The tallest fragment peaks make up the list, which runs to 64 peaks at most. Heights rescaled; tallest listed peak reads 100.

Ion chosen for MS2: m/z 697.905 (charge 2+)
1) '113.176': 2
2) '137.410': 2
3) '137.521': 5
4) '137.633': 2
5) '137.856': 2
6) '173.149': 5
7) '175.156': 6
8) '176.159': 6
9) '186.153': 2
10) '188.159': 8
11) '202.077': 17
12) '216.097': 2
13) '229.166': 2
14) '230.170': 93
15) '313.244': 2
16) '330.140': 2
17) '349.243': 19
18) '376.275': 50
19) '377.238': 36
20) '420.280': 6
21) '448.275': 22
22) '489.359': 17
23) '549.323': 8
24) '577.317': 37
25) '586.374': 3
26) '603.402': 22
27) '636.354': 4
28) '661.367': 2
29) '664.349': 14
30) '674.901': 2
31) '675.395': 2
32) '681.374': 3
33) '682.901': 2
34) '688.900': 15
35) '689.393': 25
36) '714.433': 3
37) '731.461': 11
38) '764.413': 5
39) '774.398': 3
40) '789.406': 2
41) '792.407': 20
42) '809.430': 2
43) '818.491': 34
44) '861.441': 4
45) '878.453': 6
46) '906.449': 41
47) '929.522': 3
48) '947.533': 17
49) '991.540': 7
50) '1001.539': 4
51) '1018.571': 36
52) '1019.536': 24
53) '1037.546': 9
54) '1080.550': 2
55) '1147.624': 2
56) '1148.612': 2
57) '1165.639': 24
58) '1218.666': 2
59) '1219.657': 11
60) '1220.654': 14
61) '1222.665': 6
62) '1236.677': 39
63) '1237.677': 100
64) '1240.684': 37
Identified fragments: tag ion (230.170), y1 (376.275), b6 (906.449), b3 (577.317), y7 (1018.571), b1 (377.238), y5 (818.491), precursor-NH3(2+) (689.393), b7 (1019.536), b2 (448.275), y3 (603.402), b5 (792.407), a1 (349.243), y6 (947.533), y2 (489.359), precursor-H2O(2+) (688.900), b4 (664.349), y4 (731.461), a3 (549.323), a7 (991.540), a6 (878.453), a2 (420.280), a5 (764.413), a4 (636.354), y4-NH3 (714.433), y6-H2O (929.522), b5-H2O (774.398), y3-NH3 (586.374), internal SQN (330.140), internal SQ (216.097)
Possible sequences:
1. [+229.1629]-FAESQNIK[+229.1629] (firm)
Mods: a TMT 6/10/11-plex tag on the N-terminus and a TMT 6/10/11-plex tag on K8
Elemental formula: C57[13C]8H105N13[15N]2O18
Share of listed intensity explained: 64%
Precursor neutral mass: 1393.795 Da

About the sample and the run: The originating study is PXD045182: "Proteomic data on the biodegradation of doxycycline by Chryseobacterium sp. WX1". The analysed material came from Chryseobacterium sp. P567. A doxycycline-degrading bacterium, Chryseobacterium sp. WX1, was studied to understand the molecular basis of doxycycline degradation. Cells were grown in triplicate in degradation medium with or without doxycycline (50 mg/L) for 24 h, and proteomes were compared by TMT-labelled quantitative proteomics, with the pooled TMT sample fractionated into 14 runs. Sample details: strain: WX1; material: cells; time: 24 h; medium: doxycycline degradation medium. Digest: trypsin. Acquisition details: instrument Orbitrap Exploris 480, fragmentation HCD.